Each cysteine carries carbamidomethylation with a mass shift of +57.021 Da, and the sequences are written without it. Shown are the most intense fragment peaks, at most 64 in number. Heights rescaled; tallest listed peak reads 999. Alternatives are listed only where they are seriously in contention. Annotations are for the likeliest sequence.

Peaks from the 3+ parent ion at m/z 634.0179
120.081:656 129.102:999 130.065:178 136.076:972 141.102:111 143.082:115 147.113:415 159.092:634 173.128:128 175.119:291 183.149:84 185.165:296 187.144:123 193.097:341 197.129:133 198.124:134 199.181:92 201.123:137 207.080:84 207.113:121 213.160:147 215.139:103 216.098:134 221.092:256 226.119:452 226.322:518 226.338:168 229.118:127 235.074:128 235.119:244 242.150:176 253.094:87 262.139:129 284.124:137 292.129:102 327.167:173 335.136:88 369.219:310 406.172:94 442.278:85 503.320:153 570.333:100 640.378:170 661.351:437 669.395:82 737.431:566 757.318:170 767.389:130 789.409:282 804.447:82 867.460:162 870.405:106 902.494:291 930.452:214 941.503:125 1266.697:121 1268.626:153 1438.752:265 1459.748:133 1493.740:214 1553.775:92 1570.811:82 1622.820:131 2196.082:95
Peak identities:
y_1-H2O+	129.102
y_1+	147.113
a_2+	185.165
b_2+	213.160
y_6+	661.351
b_6+	669.395
b_7-NH3+	767.389
y_7+	789.409
b_8-H2O+	867.460
y_8+	902.494
Leading candidate: VLQSQLDTLLQGQESIK (prob. 90%)
Chemical formula: C82H142N22O29; Monoisotopic mass: 1899.0313 Da; Precursor error: +0.3 ppm; Protein match: Tripartite motif-containing protein 2 (Trim2, D3ZQG6); Protein positions: 236-252; Species: Rattus norvegicus; Observed mass: 1899.032 Da; Order not shown by the fragments: V1-L2, Q3-L6, D7-L9, G12-I16
Looks chimeric with: GYIWNYGALPQTWEDPHLKDK, 4+, precursor 633.56. Ions: b_2+ 221.092, y_2+ 262.139, y_4+ 503.320, y_5+ 640.378, y_6+ 737.431, y_10+ 1268.626, y_12+ 1493.740

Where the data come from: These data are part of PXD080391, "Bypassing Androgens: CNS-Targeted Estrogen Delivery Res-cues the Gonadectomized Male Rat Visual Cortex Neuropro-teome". Organism: Rattus norvegicus. Conditions of this sample: strain: Brown Norway; material: visual cortex; treatment: orchiectomy. The peptides come from proteins digested with trypsin. The instrument used was Orbitrap Exploris 480.